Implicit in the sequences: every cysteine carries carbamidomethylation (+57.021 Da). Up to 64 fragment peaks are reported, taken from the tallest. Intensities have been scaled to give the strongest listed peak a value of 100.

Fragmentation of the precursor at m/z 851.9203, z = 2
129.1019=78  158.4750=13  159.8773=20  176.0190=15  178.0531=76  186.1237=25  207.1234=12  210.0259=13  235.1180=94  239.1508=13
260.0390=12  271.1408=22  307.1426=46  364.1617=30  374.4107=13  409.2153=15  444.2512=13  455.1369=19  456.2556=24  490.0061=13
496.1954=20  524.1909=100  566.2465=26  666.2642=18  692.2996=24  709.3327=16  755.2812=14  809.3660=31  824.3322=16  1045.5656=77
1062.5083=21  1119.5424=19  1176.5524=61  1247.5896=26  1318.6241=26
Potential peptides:
  GKAGAAAGGPGVSGVCVCK, very strong
Mods: only the fixed ones
Monoisotopic mass: 1701.8291 Da
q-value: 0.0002
Protein's organism: Homo sapiens
Measured neutral mass: 1701.826 Da
Order taken from the database: G1-K2, A3-A5, P10-V12, S13-V15, C16-V17, C18-K19
Assignments:
129.1019=78 [y1-H2O+]  158.4750=13 [?]  159.8773=20 [?]  176.0190=15 [?]  178.0531=76 [?]  186.1237=25 [b2+]  207.1234=12 [?]  210.0259=13 [?]  235.1180=94 [?]  239.1508=13 [b3-H2O+]
260.0390=12 [?]  271.1408=22 [int. AGAA]  307.1426=46 [y2+]  364.1617=30 [?]  374.4107=13 [?]  409.2153=15 [?]  444.2512=13 [?]  455.1369=19 [?]  456.2556=24 [b6+]  490.0061=13 [?]
496.1954=20 [?]  524.1909=100 [?]  566.2465=26 [y4+]  666.2642=18 [?]  692.2996=24 [?]  709.3327=16 [?]  755.2812=14 [?]  809.3660=31 [y7+]  824.3322=16 [?]  1045.5656=77 [?]
1062.5083=21 [y10+]  1119.5424=19 [y11+]  1176.5524=61 [y12+]  1247.5896=26 [y13+]  1318.6241=26 [y14+]

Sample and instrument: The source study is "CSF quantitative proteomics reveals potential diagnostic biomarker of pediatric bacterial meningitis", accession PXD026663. Organism of origin: Homo sapiens. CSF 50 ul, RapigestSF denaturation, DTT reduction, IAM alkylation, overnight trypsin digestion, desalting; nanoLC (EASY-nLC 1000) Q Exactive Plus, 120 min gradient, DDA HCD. Experimental condition: material: cerebrospinal fluid. The protease here was trypsin. Where isotope peaks gave a fragment's charge, it was converted to its singly charged m/z.